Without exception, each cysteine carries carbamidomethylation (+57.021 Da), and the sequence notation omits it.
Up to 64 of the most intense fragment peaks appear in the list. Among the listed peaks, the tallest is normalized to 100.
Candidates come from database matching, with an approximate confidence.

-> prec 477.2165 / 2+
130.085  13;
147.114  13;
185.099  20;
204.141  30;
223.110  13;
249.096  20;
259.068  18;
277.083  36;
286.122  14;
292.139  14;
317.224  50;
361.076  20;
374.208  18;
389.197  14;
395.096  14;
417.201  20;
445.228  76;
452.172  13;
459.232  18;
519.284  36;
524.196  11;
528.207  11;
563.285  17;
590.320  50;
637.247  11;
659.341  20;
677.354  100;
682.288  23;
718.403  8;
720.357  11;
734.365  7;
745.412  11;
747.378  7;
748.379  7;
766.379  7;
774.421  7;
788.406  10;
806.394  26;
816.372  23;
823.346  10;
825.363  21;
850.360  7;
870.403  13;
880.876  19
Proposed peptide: M[Oxidation]ESASDLGK 99%
Monoisotopic mass: 952.4172 Da
Cleavages seen: 6 of 8
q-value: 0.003
Measured neutral mass: 952.418 Da
Residues the ladder does not order: S5-D6, L7-G8
Ions assigned: 130.09 y1-NH3+, 147.11 y1+, 249.10 a2+, 277.08 b2+, 317.22 y3+, 519.28 y5+, 590.32 y6+, 659.34 y7-H2O+, 677.35 y7+, 806.39 y8+

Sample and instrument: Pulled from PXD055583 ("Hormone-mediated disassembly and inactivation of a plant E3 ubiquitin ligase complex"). The analysed material came from Arabidopsis thaliana. Protein digestion was performed with trypsin. The peptides were measured on TripleTOF 5600.